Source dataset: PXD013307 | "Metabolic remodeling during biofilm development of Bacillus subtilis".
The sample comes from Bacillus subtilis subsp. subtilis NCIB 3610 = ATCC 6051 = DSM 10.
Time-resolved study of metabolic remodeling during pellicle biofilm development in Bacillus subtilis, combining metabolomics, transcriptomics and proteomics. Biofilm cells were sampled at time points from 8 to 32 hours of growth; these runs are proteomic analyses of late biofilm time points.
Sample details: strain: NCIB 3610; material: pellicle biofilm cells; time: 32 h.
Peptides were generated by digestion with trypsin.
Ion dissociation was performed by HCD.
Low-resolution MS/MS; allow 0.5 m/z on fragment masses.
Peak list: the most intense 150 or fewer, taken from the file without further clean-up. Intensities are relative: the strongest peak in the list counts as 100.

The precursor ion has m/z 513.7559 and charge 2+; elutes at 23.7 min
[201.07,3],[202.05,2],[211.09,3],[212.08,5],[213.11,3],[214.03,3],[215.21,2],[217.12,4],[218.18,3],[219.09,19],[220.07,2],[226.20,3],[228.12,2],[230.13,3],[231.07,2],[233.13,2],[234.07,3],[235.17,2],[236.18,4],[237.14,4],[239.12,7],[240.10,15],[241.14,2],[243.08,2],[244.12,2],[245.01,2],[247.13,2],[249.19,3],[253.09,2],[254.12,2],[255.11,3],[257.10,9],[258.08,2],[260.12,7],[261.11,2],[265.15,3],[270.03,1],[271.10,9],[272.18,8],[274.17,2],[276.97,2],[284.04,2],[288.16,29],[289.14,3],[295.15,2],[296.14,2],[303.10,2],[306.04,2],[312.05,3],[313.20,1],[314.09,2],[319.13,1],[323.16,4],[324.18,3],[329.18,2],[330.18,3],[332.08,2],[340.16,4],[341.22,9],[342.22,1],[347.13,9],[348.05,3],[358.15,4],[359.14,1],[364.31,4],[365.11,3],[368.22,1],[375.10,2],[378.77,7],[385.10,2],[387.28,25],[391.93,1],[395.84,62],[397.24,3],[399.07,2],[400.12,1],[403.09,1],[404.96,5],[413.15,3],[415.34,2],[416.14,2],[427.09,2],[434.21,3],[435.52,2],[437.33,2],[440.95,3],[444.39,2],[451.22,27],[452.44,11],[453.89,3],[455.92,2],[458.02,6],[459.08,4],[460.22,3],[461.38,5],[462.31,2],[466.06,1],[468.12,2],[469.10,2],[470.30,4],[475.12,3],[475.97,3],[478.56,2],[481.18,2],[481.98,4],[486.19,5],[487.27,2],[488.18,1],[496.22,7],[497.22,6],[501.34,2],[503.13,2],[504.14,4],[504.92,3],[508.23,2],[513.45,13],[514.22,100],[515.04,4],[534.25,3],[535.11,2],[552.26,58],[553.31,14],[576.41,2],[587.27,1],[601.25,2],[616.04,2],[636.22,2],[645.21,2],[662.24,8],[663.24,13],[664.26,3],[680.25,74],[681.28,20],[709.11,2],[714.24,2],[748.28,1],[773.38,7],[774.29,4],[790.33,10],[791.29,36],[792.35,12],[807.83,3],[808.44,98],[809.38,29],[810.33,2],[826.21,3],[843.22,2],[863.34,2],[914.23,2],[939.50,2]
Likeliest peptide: SMQQTYIR, 0.99
Mods: none; Precursor error: +0.8 ppm; Intensity explained: 47%; Cleavages seen: 6 of 7; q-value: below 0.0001; Protein match: Uncharacterized ABC transporter ATP-binding protein YfmR (yfmR, O06476); Residues the ladder does not order: I7-R8
Fragment ions:
y(2) +IR 288.16
y(3) +Y 451.22
y(4) +T 552.26
y(5) +Q 680.25
y(6) +Q 808.44
y(7) +M 939.50
b(2) +SM 219.09
b(3) +Q 347.13
b(4) +Q 475.12
y(2)-NH3 271.10
y(3)-NH3 434.21
y(4)-H2O 534.25
y(5)-NH3 663.24
y(6)-H2O 790.33
y(6)-H2O 2+ 395.84
b(2)-H2O 201.07
b(3)-H2O 329.18
y(4) iso1 553.31
y(5)-NH3 iso1 664.26
y(5) iso1 681.28
y(6) iso1 809.38